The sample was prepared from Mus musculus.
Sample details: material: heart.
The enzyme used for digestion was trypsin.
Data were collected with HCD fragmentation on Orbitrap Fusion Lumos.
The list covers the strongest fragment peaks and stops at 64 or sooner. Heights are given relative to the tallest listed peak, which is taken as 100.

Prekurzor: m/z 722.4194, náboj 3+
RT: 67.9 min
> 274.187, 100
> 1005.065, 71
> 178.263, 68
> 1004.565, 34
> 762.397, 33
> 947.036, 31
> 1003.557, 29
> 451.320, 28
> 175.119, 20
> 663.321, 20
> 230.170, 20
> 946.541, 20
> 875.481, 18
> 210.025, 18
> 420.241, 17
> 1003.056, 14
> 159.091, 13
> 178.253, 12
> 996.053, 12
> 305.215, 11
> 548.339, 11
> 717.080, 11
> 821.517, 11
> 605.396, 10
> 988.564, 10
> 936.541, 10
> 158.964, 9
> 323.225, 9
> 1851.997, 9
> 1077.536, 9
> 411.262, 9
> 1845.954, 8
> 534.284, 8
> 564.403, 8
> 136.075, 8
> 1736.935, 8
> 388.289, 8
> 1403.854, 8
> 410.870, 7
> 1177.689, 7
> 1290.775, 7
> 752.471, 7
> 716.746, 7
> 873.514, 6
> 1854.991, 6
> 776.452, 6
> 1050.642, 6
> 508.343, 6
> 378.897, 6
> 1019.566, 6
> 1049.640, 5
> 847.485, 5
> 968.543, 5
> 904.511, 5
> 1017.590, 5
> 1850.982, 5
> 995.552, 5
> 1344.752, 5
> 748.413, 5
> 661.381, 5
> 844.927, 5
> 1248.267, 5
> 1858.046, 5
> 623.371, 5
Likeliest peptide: (tmtpro)-DNEVLLQIDK(tmtpro)DVR (secure, 99%)
Elemental formula: C82[13C]14H163N21[15N]4O30
Monoisotopic mass: 2164.2349 Da
Share of listed intensity explained: 43%
Bond coverage: 11 of 12
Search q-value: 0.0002
Order not fixed by the main ion series: K10-D11
Peak labels: 175.119 (y1), 274.187 (y2), 305.215 (tag ion), 411.262 (y4++), 420.241 (b1), 534.284 (b2), 663.321 (b3), 716.746 (parent-NH3+++), 717.080 (parent-NH3+++ isotope), 762.397 (b4), 776.452 (internal-IDK(tmtpro)D), 821.517 (y4), 847.485 (a5), 873.514 (y12++), 875.481 (b5), 936.541 (y5), 946.541 (b11++), 947.036 (b11++ isotope), 988.564 (b6), 1049.640 (y6), 1050.642 (y6 isotope), 1177.689 (y7), 1290.775 (y8), 1344.752 (b9), 1403.854 (y9)